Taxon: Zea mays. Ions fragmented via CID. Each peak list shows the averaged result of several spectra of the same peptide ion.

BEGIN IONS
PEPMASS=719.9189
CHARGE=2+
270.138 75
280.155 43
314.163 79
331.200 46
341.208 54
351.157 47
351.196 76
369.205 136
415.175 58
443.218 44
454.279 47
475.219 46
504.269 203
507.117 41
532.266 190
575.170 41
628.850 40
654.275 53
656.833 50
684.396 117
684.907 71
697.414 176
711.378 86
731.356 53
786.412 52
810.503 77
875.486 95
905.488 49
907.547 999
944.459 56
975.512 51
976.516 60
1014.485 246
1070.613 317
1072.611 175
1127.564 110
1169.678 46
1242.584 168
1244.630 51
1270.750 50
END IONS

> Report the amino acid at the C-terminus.
Lysine (K).

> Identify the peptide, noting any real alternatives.
APTVYPIGPVLSPK
Confidence: 99%
Runners-up: none

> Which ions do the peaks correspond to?
270.138 b3, 314.163 y3-NH3, 331.200 y3, 351.196 b4-H2O, 369.205 b4, 454.279 y9++, 504.269 a5, 532.266 b5, 684.396 y13++, 684.907 y13++ M+1, 697.414 y7, 711.378 parent-NH3++, 810.503 y8, 907.547 y9, 1070.613 y10, 1169.678 y11, 1270.750 y12